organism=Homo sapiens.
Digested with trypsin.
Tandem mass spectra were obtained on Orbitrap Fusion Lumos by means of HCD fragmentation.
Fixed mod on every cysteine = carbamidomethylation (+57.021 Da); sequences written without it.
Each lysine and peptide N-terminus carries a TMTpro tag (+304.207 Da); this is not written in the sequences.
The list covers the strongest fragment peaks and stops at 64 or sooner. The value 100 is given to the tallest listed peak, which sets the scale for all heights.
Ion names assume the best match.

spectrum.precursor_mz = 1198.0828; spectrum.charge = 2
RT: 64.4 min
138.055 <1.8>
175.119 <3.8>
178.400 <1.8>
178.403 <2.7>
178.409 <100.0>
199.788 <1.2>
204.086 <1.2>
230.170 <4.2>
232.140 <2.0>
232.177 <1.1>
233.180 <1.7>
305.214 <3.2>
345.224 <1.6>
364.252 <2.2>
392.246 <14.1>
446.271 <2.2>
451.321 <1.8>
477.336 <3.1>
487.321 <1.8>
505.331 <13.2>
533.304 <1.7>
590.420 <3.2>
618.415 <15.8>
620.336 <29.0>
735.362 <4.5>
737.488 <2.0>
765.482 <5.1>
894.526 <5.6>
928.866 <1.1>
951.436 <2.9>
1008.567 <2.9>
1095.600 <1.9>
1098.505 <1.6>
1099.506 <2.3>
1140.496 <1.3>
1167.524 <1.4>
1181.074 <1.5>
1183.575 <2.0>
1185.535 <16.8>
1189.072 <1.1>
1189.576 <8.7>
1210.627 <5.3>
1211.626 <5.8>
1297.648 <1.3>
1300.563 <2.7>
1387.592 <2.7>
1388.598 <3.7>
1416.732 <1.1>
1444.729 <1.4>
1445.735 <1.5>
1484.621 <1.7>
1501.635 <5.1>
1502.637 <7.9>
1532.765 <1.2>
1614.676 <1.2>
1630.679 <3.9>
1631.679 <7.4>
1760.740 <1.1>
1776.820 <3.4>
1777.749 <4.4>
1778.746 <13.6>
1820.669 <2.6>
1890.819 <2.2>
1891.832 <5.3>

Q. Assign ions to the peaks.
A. 175.119 is y1 | 232.140 is y2 | 305.214 is tag ion | 345.224 is y3 | 364.252 is a1 | 392.246 is b1 | 446.271 is y4 | 477.336 is a2 | 487.321 is b2-H2O | 505.331 is b2 | 533.304 is y5 | 590.420 is a3 | 618.415 is b3 | 620.336 is y6 | 735.362 is y7 | 737.488 is a4 | 765.482 is b4 | 894.526 is b5 | 951.436 is y9 | 1008.567 is b6 | 1095.600 is b7 | 1098.505 is y10 | 1167.524 is y11-H2O | 1185.535 is y11 | 1189.072 is p-H2O++ | 1189.576 is p-NH3++ | 1210.627 is b8 | 1211.626 is b8 13C | 1297.648 is b9 | 1300.563 is y12 | 1387.592 is y13 | 1388.598 is y13 13C | 1416.732 is a10 | 1444.729 is b10 | 1445.735 is b10 13C | 1484.621 is y14-NH3 | 1501.635 is y14 | 1502.637 is y14 13C | 1630.679 is y15 | 1631.679 is y15 13C | 1777.749 is y16 | 1890.819 is y17

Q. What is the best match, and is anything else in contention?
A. SLLFENSDSFSEDSSTLGR
Reliability: confident

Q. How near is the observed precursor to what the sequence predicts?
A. m/z (calc) = 1198.0829; error = 0.0 ppm.

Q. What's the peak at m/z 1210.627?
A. Peak m/z 1210.627 -> b8: the first 8 residues (SLLFENSD), charge 1+.

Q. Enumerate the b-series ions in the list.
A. b1, b2, b3, b4, b5, b6, b7, b8, b9 and b10.

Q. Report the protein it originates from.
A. Phosphatase and actin regulator 4 (PHACTR4, Q8IZ21), residues 443 to 461.